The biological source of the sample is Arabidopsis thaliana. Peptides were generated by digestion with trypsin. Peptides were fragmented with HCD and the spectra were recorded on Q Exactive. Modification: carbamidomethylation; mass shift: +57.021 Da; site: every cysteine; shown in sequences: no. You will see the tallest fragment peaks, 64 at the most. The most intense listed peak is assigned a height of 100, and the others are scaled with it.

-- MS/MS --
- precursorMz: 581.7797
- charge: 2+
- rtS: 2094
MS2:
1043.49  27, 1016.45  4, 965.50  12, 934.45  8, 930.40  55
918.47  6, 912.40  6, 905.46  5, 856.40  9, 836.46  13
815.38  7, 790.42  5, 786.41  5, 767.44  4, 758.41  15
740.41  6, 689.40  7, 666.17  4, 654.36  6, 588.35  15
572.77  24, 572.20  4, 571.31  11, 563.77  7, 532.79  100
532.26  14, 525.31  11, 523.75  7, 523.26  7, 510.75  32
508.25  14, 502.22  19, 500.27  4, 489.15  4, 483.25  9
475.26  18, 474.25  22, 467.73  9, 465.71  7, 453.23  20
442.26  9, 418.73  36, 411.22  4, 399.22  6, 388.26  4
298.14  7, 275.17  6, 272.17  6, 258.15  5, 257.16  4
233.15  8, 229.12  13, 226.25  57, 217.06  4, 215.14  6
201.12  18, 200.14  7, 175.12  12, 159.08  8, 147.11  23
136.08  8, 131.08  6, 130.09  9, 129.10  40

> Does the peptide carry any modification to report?
Yes, it carries phosphorylation on S3.

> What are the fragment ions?
147.11: y1 +K, 275.17: y2 +Q, 388.26: y3 +L, 525.31: y4 +H, 654.36: y5 +E, 767.44: y6 +L, 934.45: y7 +S[+79.9663], 467.73: y7^2, 229.12: b2 +VE, 1016.45: b8, 129.10: y1-H2O, 130.09: y1-NH3, 257.16: y2-H2O, 258.15: y2-NH3, 836.46: y7-H3PO4, 418.73: y7-H3PO4^2, 965.50: y8-H3PO4, 483.25: y8-H3PO4^2, 298.14: b3-H3PO4, 411.22: b4-H3PO4, 790.42: b7-H3PO4, 918.47: b8-H3PO4, 201.12: a2, 532.79: parent-H3PO4^2, 572.77: parent-H2O^2, 508.25: int. EHLQ

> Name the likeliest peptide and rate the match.
1. VES[+79.9663]LEHLQK [0.99]

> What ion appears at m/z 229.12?
At m/z 229.12: b2, corresponding to the first 2 residues (VE), charge 1+.

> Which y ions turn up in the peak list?
y1, y2, y3, y4, y5, y6 and y7.

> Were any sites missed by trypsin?
Missed cleavages: none.

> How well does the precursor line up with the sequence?
Calculated m/z 581.7788 implies an error of +1.5 ppm.